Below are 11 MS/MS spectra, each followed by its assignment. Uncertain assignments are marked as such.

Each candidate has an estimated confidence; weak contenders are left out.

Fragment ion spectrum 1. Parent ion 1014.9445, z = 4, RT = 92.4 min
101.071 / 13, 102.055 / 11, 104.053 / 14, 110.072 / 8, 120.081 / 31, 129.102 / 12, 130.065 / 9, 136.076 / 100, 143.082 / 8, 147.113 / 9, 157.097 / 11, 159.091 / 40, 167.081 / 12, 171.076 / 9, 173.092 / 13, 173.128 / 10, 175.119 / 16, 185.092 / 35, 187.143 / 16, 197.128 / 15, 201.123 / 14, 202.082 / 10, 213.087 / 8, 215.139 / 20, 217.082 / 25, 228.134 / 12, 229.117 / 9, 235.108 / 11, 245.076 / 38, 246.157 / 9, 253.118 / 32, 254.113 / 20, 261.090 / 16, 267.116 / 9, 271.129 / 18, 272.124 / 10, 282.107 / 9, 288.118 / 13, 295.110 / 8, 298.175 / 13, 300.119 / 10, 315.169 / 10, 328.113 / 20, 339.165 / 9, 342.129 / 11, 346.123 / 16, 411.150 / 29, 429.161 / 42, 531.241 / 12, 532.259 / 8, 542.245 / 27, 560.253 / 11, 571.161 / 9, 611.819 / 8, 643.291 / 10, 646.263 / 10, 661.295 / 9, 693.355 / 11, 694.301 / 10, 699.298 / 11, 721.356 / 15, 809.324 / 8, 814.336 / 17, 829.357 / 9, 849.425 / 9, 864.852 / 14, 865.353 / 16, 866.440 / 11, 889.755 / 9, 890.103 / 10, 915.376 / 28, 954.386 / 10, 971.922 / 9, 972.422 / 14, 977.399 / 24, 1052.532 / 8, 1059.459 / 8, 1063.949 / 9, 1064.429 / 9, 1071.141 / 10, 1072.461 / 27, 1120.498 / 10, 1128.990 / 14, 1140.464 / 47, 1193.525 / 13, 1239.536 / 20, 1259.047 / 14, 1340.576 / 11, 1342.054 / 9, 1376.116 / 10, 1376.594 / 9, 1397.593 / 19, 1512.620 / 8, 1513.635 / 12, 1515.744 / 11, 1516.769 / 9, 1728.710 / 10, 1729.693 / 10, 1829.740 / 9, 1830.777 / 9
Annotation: none
Interpretation: unknown

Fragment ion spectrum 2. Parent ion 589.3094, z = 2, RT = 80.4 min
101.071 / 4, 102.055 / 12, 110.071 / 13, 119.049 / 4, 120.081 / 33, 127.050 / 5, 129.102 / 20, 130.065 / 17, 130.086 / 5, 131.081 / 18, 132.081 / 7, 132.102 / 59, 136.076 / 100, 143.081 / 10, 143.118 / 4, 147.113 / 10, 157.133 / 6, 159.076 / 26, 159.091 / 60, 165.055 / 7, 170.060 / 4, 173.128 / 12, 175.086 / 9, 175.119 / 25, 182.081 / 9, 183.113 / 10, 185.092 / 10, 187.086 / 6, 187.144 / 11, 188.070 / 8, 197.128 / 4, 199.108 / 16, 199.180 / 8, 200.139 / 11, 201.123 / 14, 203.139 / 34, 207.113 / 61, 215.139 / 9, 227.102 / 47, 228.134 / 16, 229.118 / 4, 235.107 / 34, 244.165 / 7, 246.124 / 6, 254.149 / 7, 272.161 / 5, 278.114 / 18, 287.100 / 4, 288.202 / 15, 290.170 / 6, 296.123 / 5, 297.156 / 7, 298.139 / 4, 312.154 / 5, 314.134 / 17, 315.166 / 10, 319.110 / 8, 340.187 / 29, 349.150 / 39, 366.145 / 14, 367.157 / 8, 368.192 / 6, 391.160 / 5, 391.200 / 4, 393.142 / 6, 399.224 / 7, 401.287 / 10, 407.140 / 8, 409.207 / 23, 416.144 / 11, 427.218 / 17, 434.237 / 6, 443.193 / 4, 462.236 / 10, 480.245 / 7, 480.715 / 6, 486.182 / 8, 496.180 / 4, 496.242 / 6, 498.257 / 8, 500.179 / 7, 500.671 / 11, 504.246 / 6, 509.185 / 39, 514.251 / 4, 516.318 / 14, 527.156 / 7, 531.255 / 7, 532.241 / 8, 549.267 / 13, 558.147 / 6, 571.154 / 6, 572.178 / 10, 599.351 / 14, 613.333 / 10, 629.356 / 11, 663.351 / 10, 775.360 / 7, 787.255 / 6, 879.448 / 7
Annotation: 132.102 y1 +L, 203.139 y2 +A, 290.170 y3 +S, 629.356 y6 +PEL, 235.107 b2 +AY, 349.150 b3 +N, 462.236 b4 +L, 549.267 b5 +S, 775.360 b7 +PE, 272.161 y3-H2O, 531.255 b5-H2O, 532.241 b5-NH3, 207.113 a2, 434.237 a4, 296.123 int. SPE-H2O, 297.156 int. NLS-H2O, 314.134 int. SPE, 315.166 int. NLS, 340.187 int. PEL, 391.200 int. YNL, 427.218 int. LSPE, 498.257 int. PELSA, 102.055 Imm-E, 136.076 Imm-Y
Interpretation: AYNLSPELSAL - 99%

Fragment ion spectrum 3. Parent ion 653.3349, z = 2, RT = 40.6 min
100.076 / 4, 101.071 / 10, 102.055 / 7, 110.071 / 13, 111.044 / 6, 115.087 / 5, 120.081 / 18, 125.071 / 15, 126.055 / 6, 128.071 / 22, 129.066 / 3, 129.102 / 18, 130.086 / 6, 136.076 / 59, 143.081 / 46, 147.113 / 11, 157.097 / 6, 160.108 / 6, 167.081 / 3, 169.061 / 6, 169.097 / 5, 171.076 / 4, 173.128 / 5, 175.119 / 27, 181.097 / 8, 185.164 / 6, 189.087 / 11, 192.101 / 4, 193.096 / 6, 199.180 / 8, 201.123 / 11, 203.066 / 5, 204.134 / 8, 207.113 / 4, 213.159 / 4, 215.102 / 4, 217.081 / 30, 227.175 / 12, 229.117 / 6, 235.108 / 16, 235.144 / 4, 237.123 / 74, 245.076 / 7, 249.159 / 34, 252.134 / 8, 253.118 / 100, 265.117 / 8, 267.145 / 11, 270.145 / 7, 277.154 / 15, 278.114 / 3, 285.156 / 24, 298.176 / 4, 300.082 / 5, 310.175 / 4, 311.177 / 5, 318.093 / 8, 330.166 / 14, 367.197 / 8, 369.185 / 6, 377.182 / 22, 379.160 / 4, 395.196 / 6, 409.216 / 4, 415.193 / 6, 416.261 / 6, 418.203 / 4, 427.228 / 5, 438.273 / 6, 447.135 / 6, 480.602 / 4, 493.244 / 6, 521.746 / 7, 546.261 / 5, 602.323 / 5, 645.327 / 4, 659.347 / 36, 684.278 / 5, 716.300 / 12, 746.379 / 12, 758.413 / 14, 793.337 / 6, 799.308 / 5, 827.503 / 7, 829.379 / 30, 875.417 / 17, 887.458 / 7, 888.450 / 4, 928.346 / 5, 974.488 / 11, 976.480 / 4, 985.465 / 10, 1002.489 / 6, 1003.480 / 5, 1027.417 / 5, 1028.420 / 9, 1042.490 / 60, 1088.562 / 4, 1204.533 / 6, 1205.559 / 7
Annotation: 175.119 y1 +R, 418.203 y4 +AGD, 546.261 y5 +Q, 645.327 y6 +V, 746.379 y7 +T, 875.417 y8 +E, 974.488 y9 +V, 217.081 b2 +SE, 330.166 b3 +L, 189.087 a2, 101.071 Imm-Q, 102.055 Imm-E
Interpretation: SELVETVQAGDR at M+2 - 90%

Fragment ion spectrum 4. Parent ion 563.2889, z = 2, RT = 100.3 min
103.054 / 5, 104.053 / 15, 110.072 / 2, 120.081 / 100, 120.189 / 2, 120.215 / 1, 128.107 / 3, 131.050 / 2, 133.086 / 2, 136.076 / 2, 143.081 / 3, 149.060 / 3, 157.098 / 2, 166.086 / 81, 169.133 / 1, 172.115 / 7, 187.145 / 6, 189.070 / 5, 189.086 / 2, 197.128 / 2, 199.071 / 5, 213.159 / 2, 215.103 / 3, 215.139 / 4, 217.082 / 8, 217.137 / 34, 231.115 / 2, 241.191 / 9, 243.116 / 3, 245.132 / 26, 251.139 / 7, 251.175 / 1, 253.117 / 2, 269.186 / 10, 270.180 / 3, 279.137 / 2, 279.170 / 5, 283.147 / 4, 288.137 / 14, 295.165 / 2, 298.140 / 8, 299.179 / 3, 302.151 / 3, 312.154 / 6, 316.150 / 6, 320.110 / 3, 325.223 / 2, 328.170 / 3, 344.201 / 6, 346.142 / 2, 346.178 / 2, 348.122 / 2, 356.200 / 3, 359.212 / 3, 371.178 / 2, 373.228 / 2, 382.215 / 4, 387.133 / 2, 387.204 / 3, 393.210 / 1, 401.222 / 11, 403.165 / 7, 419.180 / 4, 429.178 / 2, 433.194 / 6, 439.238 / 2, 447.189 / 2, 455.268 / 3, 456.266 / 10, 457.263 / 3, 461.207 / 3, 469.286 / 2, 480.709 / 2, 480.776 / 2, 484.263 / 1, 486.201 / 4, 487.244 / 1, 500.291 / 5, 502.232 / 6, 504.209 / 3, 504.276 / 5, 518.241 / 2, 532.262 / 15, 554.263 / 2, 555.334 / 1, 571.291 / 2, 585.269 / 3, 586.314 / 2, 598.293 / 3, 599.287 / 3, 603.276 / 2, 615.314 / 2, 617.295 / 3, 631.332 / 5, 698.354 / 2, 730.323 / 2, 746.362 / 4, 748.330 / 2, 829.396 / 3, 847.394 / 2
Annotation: 166.086 y1 +F, 279.170 y2 +I, 245.132 b2 +ML, 344.201 b3 +V, 401.222 b4 +G, 532.262 b5 +M, 631.332 b6 +V, 746.362 b7 +D, 829.396 b8-H2O, 217.137 a2, 373.228 a4, 157.098 int. VG, 187.145 int. TI-CO, 189.070 int. GM, 189.086 int. DT-CO, 197.128 int. TI-H2O, 199.071 int. DT-H2O, 213.159 int. LV, 215.103 int. VD, 215.139 int. TI, 217.082 int. DT, 231.115 int. MV, 270.180 int. LVG, 288.137 int. VGM, 298.140 int. VDT-H2O, 316.150 int. VDT, 346.142 int. MVD, 387.204 int. VGMV, 403.165 int. GMVD, 447.189 int. MVDT, 104.053 Imm-M, 120.081 Imm-F
Interpretation: MLVGMVDTIF - 99%

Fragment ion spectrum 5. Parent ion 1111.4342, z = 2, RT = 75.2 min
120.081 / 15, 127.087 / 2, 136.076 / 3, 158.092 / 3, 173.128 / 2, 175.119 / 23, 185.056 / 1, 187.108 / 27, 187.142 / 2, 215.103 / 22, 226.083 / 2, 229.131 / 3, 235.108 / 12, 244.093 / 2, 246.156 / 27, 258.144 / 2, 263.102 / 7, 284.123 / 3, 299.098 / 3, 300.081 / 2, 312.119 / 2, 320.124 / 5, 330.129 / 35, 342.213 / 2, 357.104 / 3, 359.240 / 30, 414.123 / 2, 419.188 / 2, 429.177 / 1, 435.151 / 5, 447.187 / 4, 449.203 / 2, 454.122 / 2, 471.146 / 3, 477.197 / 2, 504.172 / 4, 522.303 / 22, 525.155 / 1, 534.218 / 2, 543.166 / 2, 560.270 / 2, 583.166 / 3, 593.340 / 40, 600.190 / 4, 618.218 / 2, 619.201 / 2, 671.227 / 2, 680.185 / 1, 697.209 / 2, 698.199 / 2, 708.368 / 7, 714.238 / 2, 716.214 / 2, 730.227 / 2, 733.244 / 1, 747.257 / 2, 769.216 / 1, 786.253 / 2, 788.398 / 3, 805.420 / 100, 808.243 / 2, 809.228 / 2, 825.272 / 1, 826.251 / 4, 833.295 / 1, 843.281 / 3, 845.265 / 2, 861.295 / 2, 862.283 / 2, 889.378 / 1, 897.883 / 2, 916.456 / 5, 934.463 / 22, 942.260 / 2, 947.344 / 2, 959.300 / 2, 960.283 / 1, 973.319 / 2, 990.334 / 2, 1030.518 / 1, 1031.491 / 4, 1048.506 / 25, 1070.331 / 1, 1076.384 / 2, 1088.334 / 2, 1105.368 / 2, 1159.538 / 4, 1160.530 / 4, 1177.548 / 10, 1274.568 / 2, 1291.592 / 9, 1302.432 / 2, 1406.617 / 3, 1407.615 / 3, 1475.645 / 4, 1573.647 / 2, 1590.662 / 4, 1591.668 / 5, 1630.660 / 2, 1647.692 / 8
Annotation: 175.119 y1 +R, 246.156 y2 +A, 359.240 y3 +L, 522.303 y4 +Y, 593.340 y5 +A, 708.368 y6 +D, 805.420 y7 +P, 934.463 y8 +E, 1048.506 y9 +N, 1177.548 y10 +E, 1291.592 y11 +N, 1406.617 y12 +D, 215.103 b2 +DV, 330.129 b3 +D, 477.197 b4 +F, 534.218 b5 +G, 158.092 y1-NH3, 229.131 y2-NH3, 342.213 y3-NH3, 788.398 y7-NH3, 916.456 y8-H2O, 1159.538 y10-H2O, 1160.530 y10-NH3, 1274.568 y11-NH3, 1475.645 y13-H3PO4, 1590.662 y14-H3PO4, 1647.692 y15-H3PO4, 897.883 y16-H3PO4^2, 312.119 b3-H2O, 833.295 b8-H3PO4, 947.344 b9-H3PO4, 1076.384 b10-H3PO4, 187.108 a2, 449.203 a4, 226.083 int. NE-H2O, 235.108 int. AY, 244.093 int. NE, 263.102 int. DF, 284.123 int. PDA, 320.124 int. DFG, 435.151 int. DFGD, 447.187 int. PDAY, 560.270 int. PDAYL, 120.081 Imm-F, 136.076 Imm-Y, 1407.615 y12 M+1, 1591.668 y14-H3PO4 M+1
Interpretation: DVDFGDS[Phospho]DNENEPDAYLAR - 95%

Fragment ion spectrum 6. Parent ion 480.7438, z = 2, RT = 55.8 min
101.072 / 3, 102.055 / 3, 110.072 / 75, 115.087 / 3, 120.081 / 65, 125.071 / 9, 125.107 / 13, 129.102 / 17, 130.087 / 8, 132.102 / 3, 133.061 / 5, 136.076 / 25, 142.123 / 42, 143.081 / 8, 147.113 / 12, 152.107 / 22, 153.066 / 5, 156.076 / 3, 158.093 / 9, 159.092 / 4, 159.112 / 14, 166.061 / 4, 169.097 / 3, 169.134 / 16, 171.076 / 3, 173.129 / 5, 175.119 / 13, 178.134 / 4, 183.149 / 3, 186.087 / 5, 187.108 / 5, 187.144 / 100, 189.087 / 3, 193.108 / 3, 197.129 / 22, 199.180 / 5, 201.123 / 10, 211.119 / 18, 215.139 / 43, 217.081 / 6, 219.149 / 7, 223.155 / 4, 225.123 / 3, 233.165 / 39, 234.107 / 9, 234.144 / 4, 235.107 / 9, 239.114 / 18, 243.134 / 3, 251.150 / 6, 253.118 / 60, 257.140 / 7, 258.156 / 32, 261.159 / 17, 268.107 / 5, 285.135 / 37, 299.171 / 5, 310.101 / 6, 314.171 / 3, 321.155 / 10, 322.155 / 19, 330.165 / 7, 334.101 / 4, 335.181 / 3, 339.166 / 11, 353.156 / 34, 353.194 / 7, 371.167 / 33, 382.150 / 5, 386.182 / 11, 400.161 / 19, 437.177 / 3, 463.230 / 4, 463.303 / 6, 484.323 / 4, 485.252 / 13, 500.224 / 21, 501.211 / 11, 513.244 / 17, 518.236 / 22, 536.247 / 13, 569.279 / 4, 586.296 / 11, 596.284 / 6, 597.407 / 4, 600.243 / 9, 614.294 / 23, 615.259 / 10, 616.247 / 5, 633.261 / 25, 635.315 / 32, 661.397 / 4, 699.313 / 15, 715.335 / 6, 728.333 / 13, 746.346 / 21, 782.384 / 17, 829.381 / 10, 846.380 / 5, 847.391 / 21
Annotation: 133.061 y1 +N, 234.107 y2 +T, 371.167 y3 +H, 518.236 y4 +F, 633.261 y5 +D, 746.346 y6 +L, 847.391 y7 +T, 215.139 b2 +LT, 217.081 y2-NH3, 353.156 y3-H2O, 500.224 y4-H2O, 501.211 y4-NH3, 728.333 y6-H2O, 829.381 y7-H2O, 197.129 b2-H2O, 187.144 a2, 330.165 int. TLD, 386.182 int. FHT, 400.161 int. DFH, 513.244 int. LDFH, 110.072 Imm-H, 120.081 Imm-F
Interpretation: LTLDFHTN - 99%

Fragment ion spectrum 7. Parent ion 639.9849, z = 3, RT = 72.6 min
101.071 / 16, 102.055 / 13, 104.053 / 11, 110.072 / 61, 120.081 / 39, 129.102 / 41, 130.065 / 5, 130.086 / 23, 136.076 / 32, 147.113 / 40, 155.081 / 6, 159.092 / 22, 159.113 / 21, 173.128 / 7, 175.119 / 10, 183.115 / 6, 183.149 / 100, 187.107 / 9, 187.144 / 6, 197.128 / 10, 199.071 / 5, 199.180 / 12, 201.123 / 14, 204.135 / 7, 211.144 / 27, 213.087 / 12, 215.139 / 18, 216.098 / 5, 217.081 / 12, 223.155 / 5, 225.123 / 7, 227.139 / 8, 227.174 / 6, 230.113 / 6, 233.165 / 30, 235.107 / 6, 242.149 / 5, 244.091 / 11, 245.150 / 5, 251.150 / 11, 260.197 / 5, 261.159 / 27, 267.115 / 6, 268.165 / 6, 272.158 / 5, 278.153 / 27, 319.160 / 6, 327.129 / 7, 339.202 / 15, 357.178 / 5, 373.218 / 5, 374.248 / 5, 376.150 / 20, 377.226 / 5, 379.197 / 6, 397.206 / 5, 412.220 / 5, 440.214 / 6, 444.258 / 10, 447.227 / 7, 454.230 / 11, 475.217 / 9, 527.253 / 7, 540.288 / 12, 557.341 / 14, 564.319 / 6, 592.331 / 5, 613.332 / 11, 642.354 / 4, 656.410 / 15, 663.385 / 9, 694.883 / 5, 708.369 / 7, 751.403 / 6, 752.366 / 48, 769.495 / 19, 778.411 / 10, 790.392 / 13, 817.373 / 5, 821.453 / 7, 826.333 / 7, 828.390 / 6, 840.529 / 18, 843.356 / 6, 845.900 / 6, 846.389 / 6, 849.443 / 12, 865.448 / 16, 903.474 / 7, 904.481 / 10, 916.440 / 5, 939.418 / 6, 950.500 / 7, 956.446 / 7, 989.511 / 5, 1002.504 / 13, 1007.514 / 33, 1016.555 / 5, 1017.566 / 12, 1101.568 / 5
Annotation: 147.113 y1 +K, 278.153 y2 +M, 377.226 y3 +V, 540.288 y4 +Y, 752.366 y6 +PD, 865.448 y7 +L, 1002.504 y8 +H, 1101.568 y9 +V, 211.144 b2 +PI, 339.202 b3 +Q, 454.230 b4 +D, 817.373 b7 +FSE, 916.440 b8 +V, 527.253 b9^2 +H, 129.102 y1-H2O, 130.086 y1-NH3, 845.900 y14-NH3^2, 183.149 a2, 199.071 int. SE-H2O, 213.087 int. PD, 216.098 int. QD-CO, 217.081 int. SE, 223.155 int. HL-CO, 235.107 int. FS, 242.149 int. IQ, 244.091 int. QD, 251.150 int. HL, 357.178 int. IQD, 376.150 int. PDY, 475.217 int. PDYV, 101.071 Imm-Q, 102.055 Imm-E, 104.053 Imm-M, 110.072 Imm-H, 120.081 Imm-F, 136.076 Imm-Y
Interpretation: PIQDFSEVHLPDYVMK - 99%

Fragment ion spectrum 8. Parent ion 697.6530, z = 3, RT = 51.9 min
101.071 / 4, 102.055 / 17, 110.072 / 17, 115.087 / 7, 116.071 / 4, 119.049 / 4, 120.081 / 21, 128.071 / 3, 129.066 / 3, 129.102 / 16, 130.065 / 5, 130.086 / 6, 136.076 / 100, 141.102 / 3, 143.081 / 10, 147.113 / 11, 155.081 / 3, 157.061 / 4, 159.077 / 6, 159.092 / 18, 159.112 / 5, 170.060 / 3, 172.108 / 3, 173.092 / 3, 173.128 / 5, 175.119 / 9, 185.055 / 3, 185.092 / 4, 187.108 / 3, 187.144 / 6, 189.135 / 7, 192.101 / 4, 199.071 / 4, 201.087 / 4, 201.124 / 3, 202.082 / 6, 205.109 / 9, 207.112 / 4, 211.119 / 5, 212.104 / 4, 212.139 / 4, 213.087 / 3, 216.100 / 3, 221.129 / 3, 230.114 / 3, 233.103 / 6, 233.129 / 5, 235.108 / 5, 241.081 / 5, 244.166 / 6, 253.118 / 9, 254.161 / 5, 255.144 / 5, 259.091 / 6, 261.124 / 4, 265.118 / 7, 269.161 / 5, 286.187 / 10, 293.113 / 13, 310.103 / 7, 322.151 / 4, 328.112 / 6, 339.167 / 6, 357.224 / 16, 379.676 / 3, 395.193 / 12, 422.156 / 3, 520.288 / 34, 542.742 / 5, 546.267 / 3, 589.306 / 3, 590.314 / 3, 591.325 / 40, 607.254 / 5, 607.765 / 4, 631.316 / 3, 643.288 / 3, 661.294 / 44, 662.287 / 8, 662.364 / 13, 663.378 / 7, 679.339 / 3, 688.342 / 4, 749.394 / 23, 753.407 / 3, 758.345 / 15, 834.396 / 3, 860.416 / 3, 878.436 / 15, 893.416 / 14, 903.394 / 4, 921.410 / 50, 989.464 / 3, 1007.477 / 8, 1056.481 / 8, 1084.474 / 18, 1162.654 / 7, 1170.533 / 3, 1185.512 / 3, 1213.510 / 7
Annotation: 189.135 y1 +R[Methyl], 286.187 y2 +P, 357.224 y3 +A, 520.288 y4 +Y, 591.325 y5 +A, 662.364 y6 +A, 749.394 y7 +S, 878.436 y8 +E, 1007.477 y9 +E, 1170.533 y10 +Y, 254.161 b2 +RP, 546.267 b4 +EY, 661.294 b5 +D, 758.345 b6 +P, 379.676 b6^2, 921.410 b7 +Y, 1084.474 b8 +Y, 542.742 b8^2, 1213.510 b9 +E, 903.394 b15^2, 172.108 y1-NH3, 269.161 y2-NH3, 989.464 y9-H2O, 643.288 b5-H2O, 893.416 a7, 1056.481 a8, 115.087 int. AA-CO, 143.081 int. AA, 159.077 int. SA, 185.092 int. DP-CO, 207.112 int. AY-CO, 212.104 int. SAA-H2O, 213.087 int. DP, 230.114 int. SAA, 233.129 int. PY-CO, 235.108 int. AY, 241.081 int. EE-H2O, 259.091 int. EE, 261.124 int. PY, 265.118 int. EY-CO, 293.113 int. EY, 422.156 int. YEE, 102.055 Imm-E, 136.076 Imm-Y
Interpretation: RPEYDPYYEESAAYAPR[Methyl] - 90%

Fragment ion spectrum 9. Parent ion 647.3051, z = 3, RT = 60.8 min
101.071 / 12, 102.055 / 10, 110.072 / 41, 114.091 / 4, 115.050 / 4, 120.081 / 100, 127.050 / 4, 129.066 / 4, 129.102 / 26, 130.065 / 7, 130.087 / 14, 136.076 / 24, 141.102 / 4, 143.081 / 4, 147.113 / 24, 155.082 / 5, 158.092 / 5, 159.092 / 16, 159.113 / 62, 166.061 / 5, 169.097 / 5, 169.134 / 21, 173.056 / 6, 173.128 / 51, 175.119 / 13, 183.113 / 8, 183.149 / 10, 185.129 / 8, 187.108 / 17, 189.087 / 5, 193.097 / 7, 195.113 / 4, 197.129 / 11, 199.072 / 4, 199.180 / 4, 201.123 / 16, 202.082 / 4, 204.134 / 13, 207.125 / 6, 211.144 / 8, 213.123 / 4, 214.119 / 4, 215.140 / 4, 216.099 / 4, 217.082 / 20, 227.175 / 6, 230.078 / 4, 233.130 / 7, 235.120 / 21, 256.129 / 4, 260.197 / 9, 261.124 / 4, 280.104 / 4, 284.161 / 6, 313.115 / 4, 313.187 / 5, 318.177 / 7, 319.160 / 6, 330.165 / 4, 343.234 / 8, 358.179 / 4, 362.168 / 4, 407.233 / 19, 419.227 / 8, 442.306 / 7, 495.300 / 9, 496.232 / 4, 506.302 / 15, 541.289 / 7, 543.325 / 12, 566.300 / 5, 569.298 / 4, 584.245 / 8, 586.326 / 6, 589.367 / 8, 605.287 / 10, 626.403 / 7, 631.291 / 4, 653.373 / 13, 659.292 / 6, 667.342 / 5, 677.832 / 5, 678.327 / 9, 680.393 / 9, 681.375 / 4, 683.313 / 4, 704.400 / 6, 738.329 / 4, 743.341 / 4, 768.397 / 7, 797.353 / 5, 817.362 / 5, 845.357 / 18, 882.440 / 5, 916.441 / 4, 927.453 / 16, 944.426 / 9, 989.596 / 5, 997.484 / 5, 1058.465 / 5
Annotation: 147.113 y1 +K, 260.197 y2 +I, 407.233 y3 +M[Oxidation], 506.302 y4 +V, 653.373 y5 +F, 768.397 y6 +D, 882.440 y7 +N, 115.050 b2 +GG, 496.232 b5 +FPH, 659.292 b6 +Y, 845.357 b8 +GE, 944.426 b9 +V, 1058.465 b10 +N, 129.102 y1-H2O, 130.087 y1-NH3, 343.234 y3-CH4SO, 442.306 y4-CH4SO, 589.367 y5-CH4SO, 704.400 y6-CH4SO, 817.362 a8, 584.245 int. PHYGE, 683.313 int. PHYGEV, 102.055 Imm-E, 110.072 Imm-H, 120.081 Imm-F, 136.076 Imm-Y
Interpretation: GGFPHYGEVNNDFVM[Oxidation]IK - 99%

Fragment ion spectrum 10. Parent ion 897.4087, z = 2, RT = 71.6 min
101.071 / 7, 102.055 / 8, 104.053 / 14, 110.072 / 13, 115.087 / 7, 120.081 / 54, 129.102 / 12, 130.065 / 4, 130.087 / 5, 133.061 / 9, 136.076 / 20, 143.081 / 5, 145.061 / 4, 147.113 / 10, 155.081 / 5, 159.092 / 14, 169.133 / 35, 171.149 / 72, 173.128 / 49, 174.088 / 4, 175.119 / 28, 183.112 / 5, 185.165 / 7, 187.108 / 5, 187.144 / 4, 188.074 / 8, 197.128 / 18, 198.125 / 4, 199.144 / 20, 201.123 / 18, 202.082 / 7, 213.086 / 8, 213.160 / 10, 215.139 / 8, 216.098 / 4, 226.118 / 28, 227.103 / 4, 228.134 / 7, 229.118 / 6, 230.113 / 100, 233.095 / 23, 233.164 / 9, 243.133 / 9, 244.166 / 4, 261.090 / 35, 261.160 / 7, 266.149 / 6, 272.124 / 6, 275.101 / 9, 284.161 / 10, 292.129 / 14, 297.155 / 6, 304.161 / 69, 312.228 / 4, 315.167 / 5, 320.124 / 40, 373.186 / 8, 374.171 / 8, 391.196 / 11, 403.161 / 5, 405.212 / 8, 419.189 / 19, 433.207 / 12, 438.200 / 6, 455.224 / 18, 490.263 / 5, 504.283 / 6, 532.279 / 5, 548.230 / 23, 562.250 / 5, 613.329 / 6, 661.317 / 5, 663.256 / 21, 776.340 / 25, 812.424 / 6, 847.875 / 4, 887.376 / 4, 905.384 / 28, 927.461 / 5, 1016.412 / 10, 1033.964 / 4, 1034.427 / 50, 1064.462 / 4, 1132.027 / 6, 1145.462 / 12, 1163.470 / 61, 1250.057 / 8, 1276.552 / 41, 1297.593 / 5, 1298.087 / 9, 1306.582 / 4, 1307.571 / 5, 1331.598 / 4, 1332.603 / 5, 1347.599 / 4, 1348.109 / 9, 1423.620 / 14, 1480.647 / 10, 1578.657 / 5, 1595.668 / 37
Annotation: 175.119 y1 +R, 304.161 y2 +E, 419.189 y3 +D, 548.230 y4 +E, 663.256 y5 +D, 776.340 y6 +L, 905.384 y7 +E, 1034.427 y8 +E, 1163.470 y9 +E, 1276.552 y10 +L, 1423.620 y11 +F, 1480.647 y12 +G, 1595.668 y13 +N[Deamidated], 847.875 y14^2 +V, 199.144 b2 +VV, 887.376 y7-H2O, 1016.412 y8-H2O, 1145.462 y9-H2O, 1578.657 y13-NH3, 613.329 b6-H2O, 171.149 a2, 201.123 int. LD-CO, 215.139 int. LE-CO, 229.118 int. LD, 233.164 int. FL-CO, 243.133 int. LE, 261.160 int. FL, 272.124 int. VN[Deamidated]G, 320.124 int. N[Deamidated]GF, 433.207 int. N[Deamidated]GFL, 102.055 Imm-E, 120.081 Imm-F
Interpretation: VVN[Deamidated]GFLEEELDEDER - 99%

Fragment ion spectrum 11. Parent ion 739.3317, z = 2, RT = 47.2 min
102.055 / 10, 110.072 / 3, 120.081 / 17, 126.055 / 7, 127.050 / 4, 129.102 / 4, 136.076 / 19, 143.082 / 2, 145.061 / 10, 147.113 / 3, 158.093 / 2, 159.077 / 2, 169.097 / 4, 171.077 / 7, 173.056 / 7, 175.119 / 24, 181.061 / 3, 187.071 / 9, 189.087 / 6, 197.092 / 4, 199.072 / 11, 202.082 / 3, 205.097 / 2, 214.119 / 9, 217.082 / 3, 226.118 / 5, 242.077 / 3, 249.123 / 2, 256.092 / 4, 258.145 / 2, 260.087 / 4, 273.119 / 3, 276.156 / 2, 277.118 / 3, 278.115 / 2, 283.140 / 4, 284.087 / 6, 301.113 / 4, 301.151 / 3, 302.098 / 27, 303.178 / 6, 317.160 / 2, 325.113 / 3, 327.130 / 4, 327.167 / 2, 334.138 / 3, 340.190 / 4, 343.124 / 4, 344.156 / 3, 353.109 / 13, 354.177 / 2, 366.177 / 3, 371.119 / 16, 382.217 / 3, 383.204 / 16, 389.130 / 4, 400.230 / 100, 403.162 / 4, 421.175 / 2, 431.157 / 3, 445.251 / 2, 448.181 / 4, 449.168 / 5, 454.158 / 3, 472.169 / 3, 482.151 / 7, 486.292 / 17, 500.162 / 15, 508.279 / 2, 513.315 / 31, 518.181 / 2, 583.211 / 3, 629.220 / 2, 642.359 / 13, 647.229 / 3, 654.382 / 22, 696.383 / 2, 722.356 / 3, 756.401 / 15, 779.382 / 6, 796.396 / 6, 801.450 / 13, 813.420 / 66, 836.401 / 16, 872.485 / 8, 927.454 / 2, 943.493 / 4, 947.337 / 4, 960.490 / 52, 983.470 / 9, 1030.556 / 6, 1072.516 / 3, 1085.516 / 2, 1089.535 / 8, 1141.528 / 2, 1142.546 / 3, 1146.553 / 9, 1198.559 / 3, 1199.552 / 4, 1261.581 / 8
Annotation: 175.119 y1 +R, 303.178 y2 +Q, 400.230 y3 +P, 513.315 y4 +L, 642.359 y5 +E, 756.401 y6 +N, 813.420 y7 +G, 960.490 y8 +F, 1089.535 y9 +E, 1146.553 y10 +G, 1261.581 y11 +N[Deamidated], 217.082 b2 +ES, 389.130 b4 +N[Deamidated]G, 158.093 y1-NH3, 382.217 y3-H2O, 383.204 y3-NH3, 796.396 y7-NH3, 1072.516 y9-NH3, 199.072 b2-H2O, 371.119 b4-H2O, 500.162 b5-H2O, 647.229 b6-H2O, 947.337 b9-H2O, 102.055 a1, 189.087 a2, 145.061 int. N[Deamidated]G-CO, 159.077 int. GE-CO, 173.056 int. N[Deamidated]G, 187.071 int. GE, 205.097 int. FG, 226.118 int. PQ, 242.077 int. SN[Deamidated]G-H2O, 249.123 int. EF-CO, 260.087 int. SN[Deamidated]G, 277.118 int. EF, 284.087 int. N[Deamidated]GE-H2O, 301.113 int. GNE, 302.098 int. N[Deamidated]GE, 334.138 int. GEF, 448.181 int. EFGN, 449.168 int. N[Deamidated]GEF, 120.081 Imm-F
Interpretation: ESN[Deamidated]GEFGNELPQR - 99%

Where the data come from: Sample: Drosophila melanogaster. Digest: trypsin. Measured on Q Exactive (HCD).